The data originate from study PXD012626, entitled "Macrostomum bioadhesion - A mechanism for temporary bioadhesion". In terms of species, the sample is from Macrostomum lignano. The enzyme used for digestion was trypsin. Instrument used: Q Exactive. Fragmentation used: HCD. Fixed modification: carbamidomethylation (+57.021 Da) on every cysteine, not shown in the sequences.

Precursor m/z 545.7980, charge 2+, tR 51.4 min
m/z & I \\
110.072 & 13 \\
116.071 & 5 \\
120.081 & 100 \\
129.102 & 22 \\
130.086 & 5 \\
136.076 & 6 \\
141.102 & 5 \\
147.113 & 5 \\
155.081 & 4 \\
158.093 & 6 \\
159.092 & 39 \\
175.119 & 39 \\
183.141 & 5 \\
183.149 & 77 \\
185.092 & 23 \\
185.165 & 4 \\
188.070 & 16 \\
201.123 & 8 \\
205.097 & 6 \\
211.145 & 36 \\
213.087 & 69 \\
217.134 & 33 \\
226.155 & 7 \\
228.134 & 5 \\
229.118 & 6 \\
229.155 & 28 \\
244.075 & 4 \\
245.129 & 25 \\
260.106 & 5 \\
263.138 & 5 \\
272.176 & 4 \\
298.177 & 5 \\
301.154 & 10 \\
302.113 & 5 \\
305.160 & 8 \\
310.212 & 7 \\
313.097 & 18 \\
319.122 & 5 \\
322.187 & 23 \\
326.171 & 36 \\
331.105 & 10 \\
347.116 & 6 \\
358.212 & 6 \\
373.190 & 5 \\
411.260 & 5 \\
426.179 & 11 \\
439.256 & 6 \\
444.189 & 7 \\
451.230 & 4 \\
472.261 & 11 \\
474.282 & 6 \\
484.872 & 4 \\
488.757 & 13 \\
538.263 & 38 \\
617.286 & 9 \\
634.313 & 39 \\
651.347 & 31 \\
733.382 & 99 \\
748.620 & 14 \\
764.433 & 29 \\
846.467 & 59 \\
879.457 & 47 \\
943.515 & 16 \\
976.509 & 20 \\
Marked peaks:
175.119	y1
474.282	y3
634.313	y4
733.382	y5
846.467	y6
943.515	y7
472.261	y7++
245.129	b2
358.212	b3
158.093	y1-NH3
617.286	y4-NH3
217.134	a2
310.212	int(PIV)
373.190	int(IVC)
120.081	imm. F
159.092	imm. W
Proposed sequence: FPIVCWIR
Assignment confidence: 0.99
Could also be: nothing close
Formula: C53H79N13O10S; Calculated mass: 1089.5794 Da; Precursor error: +1.9 ppm; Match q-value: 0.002; Specificity: one end was not made by the enzyme